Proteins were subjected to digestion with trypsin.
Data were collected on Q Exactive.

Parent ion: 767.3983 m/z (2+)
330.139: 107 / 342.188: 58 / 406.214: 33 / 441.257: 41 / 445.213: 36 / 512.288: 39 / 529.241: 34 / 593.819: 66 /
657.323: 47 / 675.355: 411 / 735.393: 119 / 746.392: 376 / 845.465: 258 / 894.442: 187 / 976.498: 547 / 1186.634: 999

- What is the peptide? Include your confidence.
  ISM[Oxidation]PIMVAPTAMQK
ID confidence: near certain

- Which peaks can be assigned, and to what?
  1186.634	y11
976.498	y9
675.355	y6
746.392	y7
845.465	y8
593.819	y11^2+
342.188	int(PIM)
441.257	int(PIMV)
512.288	int(PIMVA)
445.213	b4
406.214	y3

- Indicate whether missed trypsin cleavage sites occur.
  No site was missed.

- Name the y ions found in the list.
  y3, y6, y7, y8, y9 and y11.

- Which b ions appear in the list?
  b4.

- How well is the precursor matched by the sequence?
  The deviation from the calculated m/z of 767.3955 is +3.6 ppm.